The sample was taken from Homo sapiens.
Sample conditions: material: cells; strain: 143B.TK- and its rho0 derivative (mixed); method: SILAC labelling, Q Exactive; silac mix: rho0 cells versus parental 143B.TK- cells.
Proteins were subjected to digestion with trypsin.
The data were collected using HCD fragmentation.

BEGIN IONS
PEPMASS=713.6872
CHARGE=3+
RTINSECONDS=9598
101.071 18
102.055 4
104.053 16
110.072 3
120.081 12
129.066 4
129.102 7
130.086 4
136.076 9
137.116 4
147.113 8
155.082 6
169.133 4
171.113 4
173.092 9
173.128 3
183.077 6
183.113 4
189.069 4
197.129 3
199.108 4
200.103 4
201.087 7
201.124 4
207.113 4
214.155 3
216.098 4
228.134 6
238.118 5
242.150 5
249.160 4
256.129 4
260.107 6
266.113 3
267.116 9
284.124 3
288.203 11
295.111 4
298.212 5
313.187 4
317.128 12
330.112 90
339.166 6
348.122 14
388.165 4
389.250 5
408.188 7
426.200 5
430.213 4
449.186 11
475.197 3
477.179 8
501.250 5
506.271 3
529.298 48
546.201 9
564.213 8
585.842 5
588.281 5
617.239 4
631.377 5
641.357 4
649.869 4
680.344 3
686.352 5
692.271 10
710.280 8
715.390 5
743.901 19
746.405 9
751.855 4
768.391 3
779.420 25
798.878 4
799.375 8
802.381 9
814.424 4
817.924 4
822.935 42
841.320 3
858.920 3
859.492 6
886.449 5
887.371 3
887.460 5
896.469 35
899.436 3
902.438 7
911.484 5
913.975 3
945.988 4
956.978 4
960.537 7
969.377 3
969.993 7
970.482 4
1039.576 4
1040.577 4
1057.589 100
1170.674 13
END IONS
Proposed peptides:
1. EAM[+15.9949]FSAGMQLPTLDEINKK, very high, 99%
Modifications: oxidation on M3; Precursor error: +0.5 ppm; Intensity explained: 75%; Bonds covered: 15 of 18; Protein: RNA polymerase-associated protein RTF1 homolog (RTF1, Q92541)
Labelled peaks:
mz,ion
101.071,imm. Q
102.055,a1
104.053,imm. M
120.081,imm. F
129.066,int(AG)
129.102,y1-H2O
130.086,y1-NH3
147.113,y1
171.113,int(PT-CO)
173.092,a2
183.077,b2-H2O
189.069,int(GM)
199.108,int(PT)
201.087,b2
214.155,int(QL-CO)
216.098,int(SAG)
228.134,int(IN)
242.150,int(QL)
260.107,int(MQ)
267.116,int(M[+15.9949]F-CO)
284.124,b3-CH4SO
295.111,int(M[+15.9949]F)
317.128,int(GMQ)
330.112,b3-H2O
348.122,b3
388.165,int(AGMQ)
389.250,y3
430.213,int(GMQL)
477.179,b4-H2O
529.298,y9++
564.213,b5-H2O
585.842,y10++
631.377,y5
641.357,y11-NH3++
649.869,y11++
692.271,b7-H2O
710.280,b7
715.390,y12++
743.901,y13++
746.405,y6
779.420,y14++
814.424,y15-NH3++
822.935,y15++
841.320,b8
859.492,y7
887.460,y16-H2O++
896.469,y16++
960.537,y8
969.377,b9
969.993,y17++
1039.576,y9-H2O
1040.577,y9-H2O M+1
1057.589,y9
1170.674,y10